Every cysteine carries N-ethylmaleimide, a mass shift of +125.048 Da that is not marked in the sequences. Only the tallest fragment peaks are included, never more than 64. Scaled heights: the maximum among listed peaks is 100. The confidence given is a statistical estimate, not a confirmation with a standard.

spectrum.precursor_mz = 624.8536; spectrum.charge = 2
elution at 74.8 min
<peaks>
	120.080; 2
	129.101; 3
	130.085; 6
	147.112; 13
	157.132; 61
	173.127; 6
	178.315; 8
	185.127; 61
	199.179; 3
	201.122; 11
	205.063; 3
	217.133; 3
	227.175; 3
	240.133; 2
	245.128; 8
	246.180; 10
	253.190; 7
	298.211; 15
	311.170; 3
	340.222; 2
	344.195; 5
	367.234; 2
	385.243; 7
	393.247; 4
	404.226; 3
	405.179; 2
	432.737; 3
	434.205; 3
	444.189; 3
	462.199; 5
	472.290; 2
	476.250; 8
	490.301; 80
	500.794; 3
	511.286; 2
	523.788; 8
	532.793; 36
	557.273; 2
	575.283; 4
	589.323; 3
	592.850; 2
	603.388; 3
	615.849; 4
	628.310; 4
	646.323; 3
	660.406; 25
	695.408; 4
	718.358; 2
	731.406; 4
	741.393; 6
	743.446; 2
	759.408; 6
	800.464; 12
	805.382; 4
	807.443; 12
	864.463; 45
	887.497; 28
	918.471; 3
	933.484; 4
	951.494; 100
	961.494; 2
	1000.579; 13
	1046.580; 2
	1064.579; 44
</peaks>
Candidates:
* ALLSGM[Oxidation]GLPFVK	99%
Monoisotopic mass: 1247.6948 Da
Error: -1.7 ppm
Explained intensity: 93%
Bonds covered: 10 of 11
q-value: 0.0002
Measured neutral mass: 1247.693 Da
What each peak is: 951.494 [y9]; 490.301 [y4]; 185.127 [b2]; 157.132 [a2]; 864.463 [y8]; 1064.579 [y10]; 532.793 [y10++]; 887.497 [y9-CH4SO]; 660.406 [y6]; 298.211 [b3]; 147.112 [y1]; 1000.579 [y10-CH4SO]; 800.464 [y8-CH4SO]; 807.443 [y7]; 201.122 [LS internal]; 246.180 [y2]; 245.128 [PF internal]; 523.788 [y10-H2O++]; 476.250 [y9++]; 385.243 [b4]; 130.085 [y1-NH3]; 741.393 [b8-H2O]; 759.408 [b8]; 173.127 [LS-CO internal]; 344.195 [PFV internal]; 615.849 [p-H2O++]; 393.247 [y3]; 695.408 [b8-CH4SO]; 628.310 [b7-H2O]; 933.484 [y9-H2O]; 731.406 [a8]; 432.737 [y8++]; 646.323 [b7]; 500.794 [y10-CH4SO++]; 404.226 [y7++]; 129.101 [y1-H2O]; 217.133 [PF-CO internal]; 227.175 [LL internal]; 199.179 [LL-CO internal]; 603.388 [y5]; 205.063 [GM[Oxidation] internal]; 743.446 [y7-CH4SO]; 367.234 [b4-H2O]; 405.179 [LSGM[Oxidation] internal]; 592.850 [p-CH4SO++]; 1046.580 [y10-H2O]; 472.290 [y4-H2O]; 120.080 [immonium F]

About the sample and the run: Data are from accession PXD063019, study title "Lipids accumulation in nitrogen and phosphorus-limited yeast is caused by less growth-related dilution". Species listed for the study: Yarrowia lipolytica and Rhodotorula toruloides. Conditions of this sample: strain: IFO0880; material: cells; method: label-free data-dependent acquisition, Orbitrap Fusion Lumos. Peptides were produced with trypsin as the protease. How were the ions fragmented? By HCD.